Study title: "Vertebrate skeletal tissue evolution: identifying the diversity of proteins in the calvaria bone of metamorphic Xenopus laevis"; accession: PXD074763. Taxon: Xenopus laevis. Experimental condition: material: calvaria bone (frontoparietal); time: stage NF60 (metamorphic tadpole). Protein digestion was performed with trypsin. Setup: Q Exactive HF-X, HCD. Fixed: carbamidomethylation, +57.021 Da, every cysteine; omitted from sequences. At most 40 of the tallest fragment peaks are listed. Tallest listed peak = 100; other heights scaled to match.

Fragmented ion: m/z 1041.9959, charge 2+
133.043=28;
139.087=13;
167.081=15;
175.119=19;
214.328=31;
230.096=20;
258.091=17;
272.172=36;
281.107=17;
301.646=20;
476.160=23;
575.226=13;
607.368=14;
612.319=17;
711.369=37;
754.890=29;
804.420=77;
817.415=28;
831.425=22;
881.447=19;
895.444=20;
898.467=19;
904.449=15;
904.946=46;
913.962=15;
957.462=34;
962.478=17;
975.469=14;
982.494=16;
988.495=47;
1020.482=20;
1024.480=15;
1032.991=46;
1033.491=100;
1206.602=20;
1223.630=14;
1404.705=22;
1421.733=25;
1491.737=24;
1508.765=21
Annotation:
a1 133.043
y1 175.119
a2 230.096
b2 258.091
y2 272.172
b3 476.160
b4 575.226
y5-17 607.368
y10(2+) 612.319
y12(2+) 711.369
y13(2+) 754.890
y14(2+) 804.420
y7-17 881.447
y7 898.467
y15-18(2+) 904.449
y15-17(2+) 904.946
p-18(2+) 1032.991
p-17(2+) 1033.491
y10-17 1206.602
y10 1223.630
y12-17 1404.705
y12 1421.733
y13-17 1491.737
y13 1508.765
Candidate sequences:
1. CPW[Dioxidation]VSPTPVENCPVRPR - strong, 90%
Modifications: dioxidation on W3
Molecular formula: C89H139N27O27S2
Monoisotopic mass: 2081.9775 Da
Residues the ladder does not order: C1-P2, P6-T7, P8-E10, N11-R15